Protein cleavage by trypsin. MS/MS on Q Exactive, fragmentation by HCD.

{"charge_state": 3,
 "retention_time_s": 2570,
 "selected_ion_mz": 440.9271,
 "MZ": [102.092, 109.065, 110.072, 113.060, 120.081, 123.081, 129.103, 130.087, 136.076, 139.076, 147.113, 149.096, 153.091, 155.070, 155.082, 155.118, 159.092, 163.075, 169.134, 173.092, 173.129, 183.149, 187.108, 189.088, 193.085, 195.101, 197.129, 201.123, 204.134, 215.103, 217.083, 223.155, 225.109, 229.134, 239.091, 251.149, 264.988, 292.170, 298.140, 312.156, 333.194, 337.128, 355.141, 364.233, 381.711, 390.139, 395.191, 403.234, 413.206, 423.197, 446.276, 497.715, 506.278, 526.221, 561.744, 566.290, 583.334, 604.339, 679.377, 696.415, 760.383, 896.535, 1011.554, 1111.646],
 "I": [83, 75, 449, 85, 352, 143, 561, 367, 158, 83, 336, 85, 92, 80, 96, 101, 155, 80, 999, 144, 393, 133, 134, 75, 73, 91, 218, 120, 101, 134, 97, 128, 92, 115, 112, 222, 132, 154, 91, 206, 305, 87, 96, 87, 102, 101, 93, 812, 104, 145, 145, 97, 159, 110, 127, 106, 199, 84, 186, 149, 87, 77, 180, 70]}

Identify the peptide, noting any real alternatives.
IPVDTVLHIWK (prob. 99%)

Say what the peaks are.
110.072 (immonium H), 129.103 (y_1-H2O), 130.087 (y_1-NH3), 147.113 (y_1), 159.092 (immonium W), 183.149 (a_2), 292.170 (y_4 2+), 312.156 (int. PVD), 333.194 (y_2), 364.233 (int. LHI), 403.234 (y_10 3+), 446.276 (y_3), 506.278 (y_8 2+), 583.334 (y_4), 604.339 (y_10 2+), 696.415 (y_5), 896.535 (y_7), 1011.554 (y_8)